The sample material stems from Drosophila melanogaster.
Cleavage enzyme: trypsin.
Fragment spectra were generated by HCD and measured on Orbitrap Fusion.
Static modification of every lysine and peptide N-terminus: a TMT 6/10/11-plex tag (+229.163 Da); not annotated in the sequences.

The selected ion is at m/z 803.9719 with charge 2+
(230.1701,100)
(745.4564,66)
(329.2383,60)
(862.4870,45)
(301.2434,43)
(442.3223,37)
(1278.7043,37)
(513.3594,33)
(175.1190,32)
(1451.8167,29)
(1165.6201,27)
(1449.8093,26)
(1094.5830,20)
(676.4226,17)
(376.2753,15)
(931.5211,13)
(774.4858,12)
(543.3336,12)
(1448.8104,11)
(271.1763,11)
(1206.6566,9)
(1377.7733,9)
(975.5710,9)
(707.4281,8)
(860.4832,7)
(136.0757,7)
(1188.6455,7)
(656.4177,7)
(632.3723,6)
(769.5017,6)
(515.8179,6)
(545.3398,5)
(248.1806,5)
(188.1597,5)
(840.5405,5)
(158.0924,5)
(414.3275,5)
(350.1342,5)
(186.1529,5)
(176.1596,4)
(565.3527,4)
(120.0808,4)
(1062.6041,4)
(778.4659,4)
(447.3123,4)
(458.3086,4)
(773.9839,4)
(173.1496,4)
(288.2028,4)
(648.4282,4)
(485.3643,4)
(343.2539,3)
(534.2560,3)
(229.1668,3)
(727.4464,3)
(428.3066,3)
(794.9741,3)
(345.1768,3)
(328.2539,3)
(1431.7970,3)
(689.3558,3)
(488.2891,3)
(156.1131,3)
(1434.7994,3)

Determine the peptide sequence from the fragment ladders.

The precursor is at m/z 803.9719, its charge is 2+, and its neutral mass is 1605.929 Da.

In the y series, reading runs from the C-terminus and begins at water plus a proton (19.018):
y1 175.1190: +156.1012 = R
y2 288.2028: +113.0838 = L/I
y4 458.3086: +170.1058 = a gap, perhaps A + V, or G + L/I
y5 545.3398: +87.0312 = S
y6 632.3723: +87.0325 = S
y7 745.4564: +113.0841 = L/I
y8 860.4832: +115.0268 = D
y9 931.5211: +71.0379 = A
y10 1094.5830: +163.0619 = Y
y11 1165.6201: +71.0371 = A
y12 1278.7043: +113.0842 = L/I
Subtract the last y ion from the whole peptide (MH+): 328.23 = V with the terminal +229.16

From the N-terminus, the b series, with one proton (1.007) as its origin:
b1 329.2383: +328.2310 = V with the terminal +229.16
b2 442.3223: +113.0840 = L/I
b3 513.3594: +71.0371 = A
b4 676.4226: +163.0632 = Y
b ion 862.4870: +186.0644 = a gap, perhaps W, or A + D, or E + G
b ion 975.5710: +113.0840 = L/I
b ion 1062.6041: +87.0331 = S
b ion 1206.6566: +144.0525 = a gap, perhaps G + S
Remaining mass between the last b ion and MH+ - H2O: 382.27 = an unassigned stretch

Given the precursor mass, the b ion at 1206.6566 and the y ion at 458.3086 break bonds that are 57.02 apart: G
Given the precursor mass, the b ion at 1206.6566 and the y ion at 288.2028 break bonds that are 113.08 apart: L/I

Peptide matched to the spectrum: VLAYADLSSGILR, computed mass 1605.929 Da. These steps cannot tell L from I.

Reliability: near certain, 99%
Interpreted peaks: {"175.12": "y1", "288.20": "y2", "458.31": "y4", "545.34": "y5", "632.37": "y6", "745.46": "y7", "860.48": "y8", "931.52": "y9", "1094.58": "y10", "1165.62": "y11", "1278.70": "y12", "329.24": "b1", "442.32": "b2", "513.36": "b3", "676.42": "b4", "862.49": "b6", "975.57": "b7", "1062.60": "b8", "1206.66": "b10", "158.09": "y1-NH3", "271.18": "y2-NH3", "727.45": "y7-H2O", "1188.65": "b10-H2O", "301.24": "a1", "414.33": "a2", "485.36": "a3", "648.43": "a4", "794.97": "p-H2O++", "345.18": "int(LSSG)", "350.13": "int(YAD)", "136.08": "immonium Y", "230.17": "intact tag"}